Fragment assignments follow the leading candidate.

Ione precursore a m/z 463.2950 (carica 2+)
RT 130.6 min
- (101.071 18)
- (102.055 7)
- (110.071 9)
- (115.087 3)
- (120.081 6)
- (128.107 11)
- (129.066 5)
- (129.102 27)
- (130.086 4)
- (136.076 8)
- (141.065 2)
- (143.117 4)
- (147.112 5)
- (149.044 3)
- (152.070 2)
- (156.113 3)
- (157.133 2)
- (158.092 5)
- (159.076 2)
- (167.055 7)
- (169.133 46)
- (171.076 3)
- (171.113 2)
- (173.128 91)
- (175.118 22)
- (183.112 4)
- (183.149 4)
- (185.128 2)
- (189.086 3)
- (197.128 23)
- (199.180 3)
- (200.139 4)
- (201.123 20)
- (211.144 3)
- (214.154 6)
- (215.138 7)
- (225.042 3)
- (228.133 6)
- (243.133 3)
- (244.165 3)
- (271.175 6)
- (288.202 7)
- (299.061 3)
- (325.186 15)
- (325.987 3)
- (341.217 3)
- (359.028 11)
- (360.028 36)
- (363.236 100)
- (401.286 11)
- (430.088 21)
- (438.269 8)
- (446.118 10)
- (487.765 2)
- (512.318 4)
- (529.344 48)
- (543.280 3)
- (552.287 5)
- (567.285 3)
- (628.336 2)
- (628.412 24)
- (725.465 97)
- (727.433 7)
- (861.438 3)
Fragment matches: 175.118 [y1 +R], 288.202 [y2 +I], 401.286 [y3 +L], 529.344 [y4 +Q], 628.412 [y5 +V], 725.465 [y6 +P], 363.236 [y6(2+)], 201.123 [b2 +TV], 158.092 [y1-NH3], 271.175 [y2-NH3], 512.318 [y4-NH3], 183.112 [b2-H2O], 173.128 [a2], 169.133 [int. VP-CO], 197.128 [int. VP], 200.139 [int. VQ-CO], 228.133 [int. VQ], 325.186 [int. PVQ], 341.217 [int. VQL], 438.269 [int. PVQL], 101.071 [immonium Q]
First choice: TVPVQLIR [very high, 99%]
Formula: C42H76N12O11
Precursor mass error: -0.2 ppm
Explained intensity: 68%
Cleavages seen: 6 of 7
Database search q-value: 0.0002
Residues whose order the peaks leave open: T1-V2

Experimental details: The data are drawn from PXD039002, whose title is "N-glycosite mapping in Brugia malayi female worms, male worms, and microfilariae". The sample was obtained from Brugia malayi. Experimental condition: material: whole worms; time: adult male; treatment: PNGase F deglycosylation in 18O water; extract: total tryptic peptides (no enrichment). Proteolysis was carried out with trypsin. Instrument | Q Exactive.